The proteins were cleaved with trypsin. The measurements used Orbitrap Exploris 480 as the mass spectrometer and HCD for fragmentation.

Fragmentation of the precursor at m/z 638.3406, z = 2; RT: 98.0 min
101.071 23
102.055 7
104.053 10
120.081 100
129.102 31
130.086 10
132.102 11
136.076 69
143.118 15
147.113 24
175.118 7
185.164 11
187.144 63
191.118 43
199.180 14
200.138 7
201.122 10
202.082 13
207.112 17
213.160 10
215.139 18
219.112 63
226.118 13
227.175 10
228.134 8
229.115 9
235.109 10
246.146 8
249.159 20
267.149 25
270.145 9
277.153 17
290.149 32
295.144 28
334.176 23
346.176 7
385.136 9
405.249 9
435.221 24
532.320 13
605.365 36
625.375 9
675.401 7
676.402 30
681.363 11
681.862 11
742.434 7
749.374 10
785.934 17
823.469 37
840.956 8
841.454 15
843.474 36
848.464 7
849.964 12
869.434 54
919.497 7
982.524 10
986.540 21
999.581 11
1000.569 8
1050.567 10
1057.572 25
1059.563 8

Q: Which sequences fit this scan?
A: {"FAAYFAPFTLK": 0.99}

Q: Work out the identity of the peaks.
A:
Imm-F 120.08
y1-H2O 129.10
y1-NH3 130.09
Imm-Y 136.08
y1 147.11
a2 191.12
b2 219.11
b3 290.15
internal PFT 346.18
y5 605.37
y6 676.40
y7 823.47
y8 986.54
y9 1057.57

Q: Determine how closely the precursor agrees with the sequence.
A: Since the calculated m/z is 638.3422, the error works out to -2.6 ppm.

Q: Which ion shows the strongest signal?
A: Peak m/z 120.081 -> Imm-F: the immonium ion of phenylalanine.

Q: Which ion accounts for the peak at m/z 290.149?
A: m/z 290.149 is b3: the first 3 residues (FAA), charge 1+.